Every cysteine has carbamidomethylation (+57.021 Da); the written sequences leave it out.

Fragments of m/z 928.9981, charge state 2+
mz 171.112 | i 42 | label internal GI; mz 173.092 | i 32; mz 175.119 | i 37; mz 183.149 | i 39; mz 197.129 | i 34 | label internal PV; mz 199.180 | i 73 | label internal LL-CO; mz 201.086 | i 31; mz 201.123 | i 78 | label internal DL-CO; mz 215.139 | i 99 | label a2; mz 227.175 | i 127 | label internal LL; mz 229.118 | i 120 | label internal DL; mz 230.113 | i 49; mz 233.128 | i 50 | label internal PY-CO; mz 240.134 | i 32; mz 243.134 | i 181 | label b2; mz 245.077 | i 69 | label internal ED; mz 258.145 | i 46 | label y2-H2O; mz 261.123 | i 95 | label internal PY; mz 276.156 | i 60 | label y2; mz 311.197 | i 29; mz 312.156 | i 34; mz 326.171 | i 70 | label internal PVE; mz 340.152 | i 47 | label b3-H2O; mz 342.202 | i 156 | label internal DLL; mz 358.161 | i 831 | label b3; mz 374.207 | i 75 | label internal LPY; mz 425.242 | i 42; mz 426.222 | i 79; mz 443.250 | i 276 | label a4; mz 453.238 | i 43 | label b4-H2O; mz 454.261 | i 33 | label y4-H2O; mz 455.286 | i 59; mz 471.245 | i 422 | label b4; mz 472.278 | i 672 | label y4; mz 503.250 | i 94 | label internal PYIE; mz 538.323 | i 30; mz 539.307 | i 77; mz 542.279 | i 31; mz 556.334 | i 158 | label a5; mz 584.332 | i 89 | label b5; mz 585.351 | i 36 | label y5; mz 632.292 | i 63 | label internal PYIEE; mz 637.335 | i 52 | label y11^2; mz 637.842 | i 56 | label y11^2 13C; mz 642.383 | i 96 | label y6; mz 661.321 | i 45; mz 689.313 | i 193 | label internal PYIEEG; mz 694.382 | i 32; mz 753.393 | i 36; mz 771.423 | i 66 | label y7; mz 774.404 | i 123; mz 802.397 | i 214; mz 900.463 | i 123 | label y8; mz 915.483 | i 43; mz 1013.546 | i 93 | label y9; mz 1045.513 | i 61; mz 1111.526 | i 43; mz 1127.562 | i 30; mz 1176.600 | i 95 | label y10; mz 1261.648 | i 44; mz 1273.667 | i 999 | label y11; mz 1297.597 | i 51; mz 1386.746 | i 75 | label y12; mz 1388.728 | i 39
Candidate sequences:
* LEDLLPYIEEGIPVEK	near certain, 99%
Modifications: none
Elemental formula: C86H137N17O28
Error: -0.1 ppm
Intensity explained: 81%
Backbone bonds with an ion: 12 of 15
Source protein: Glutamate synthase [NADPH] large chain (gltB, O67512)
Protein positions: 1231-1246
Organism: Aquifex aeolicus
Stretches of unproven order: L1-E2, P13-V14, E15-K16

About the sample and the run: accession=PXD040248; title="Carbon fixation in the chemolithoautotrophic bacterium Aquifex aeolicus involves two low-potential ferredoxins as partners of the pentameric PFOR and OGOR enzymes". The sample was sourced from Aquifex aeolicus. The sample: strain: VF5; material: cells; medium: SME mineral medium with thiosulfate under H2/CO2; time: late exponential phase; extract: total protein extract (5% SDS), S-Trap digestion. Digested with trypsin. MS/MS on Q Exactive, fragmentation by HCD.